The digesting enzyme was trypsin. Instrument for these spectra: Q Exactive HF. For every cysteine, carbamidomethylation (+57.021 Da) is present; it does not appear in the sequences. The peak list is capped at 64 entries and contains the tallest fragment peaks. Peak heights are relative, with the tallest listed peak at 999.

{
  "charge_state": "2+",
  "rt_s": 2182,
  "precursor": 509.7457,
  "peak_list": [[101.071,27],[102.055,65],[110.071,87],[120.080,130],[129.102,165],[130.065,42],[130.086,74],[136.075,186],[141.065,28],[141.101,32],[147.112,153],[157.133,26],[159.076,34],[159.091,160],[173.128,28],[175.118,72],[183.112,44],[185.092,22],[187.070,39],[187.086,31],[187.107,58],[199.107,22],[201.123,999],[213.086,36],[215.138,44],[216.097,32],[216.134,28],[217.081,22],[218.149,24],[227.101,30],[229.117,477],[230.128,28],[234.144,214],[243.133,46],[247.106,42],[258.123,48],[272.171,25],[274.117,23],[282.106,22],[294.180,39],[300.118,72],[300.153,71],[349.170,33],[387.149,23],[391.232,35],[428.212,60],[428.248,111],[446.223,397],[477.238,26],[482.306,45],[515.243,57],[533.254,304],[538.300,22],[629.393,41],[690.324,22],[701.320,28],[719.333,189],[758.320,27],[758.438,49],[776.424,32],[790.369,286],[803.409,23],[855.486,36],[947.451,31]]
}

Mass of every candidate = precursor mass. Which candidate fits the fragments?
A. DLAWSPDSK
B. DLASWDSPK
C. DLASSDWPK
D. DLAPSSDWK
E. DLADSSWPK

The answer is A, DLAWSPDSK.

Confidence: 99%
Peak assignments:
y1-H2O: 129.102
y1-NH3: 130.086
y1: 147.112
imm W: 159.091
internal-SP: 185.092
a2: 201.123
internal-PD: 213.086
y2-H2O: 216.134
b2: 229.117
y2: 234.144
y5-H2O^2+: 258.123
internal-WS: 274.117
internal-SPD-H2O: 282.106
internal-SPD: 300.118
b3: 300.153
y3: 349.170
internal-SPDS: 387.149
y4-H2O: 428.212
y4: 446.223
y5-H2O: 515.243
y5: 533.254
y6-H2O: 701.320
y6: 719.333
y7: 790.369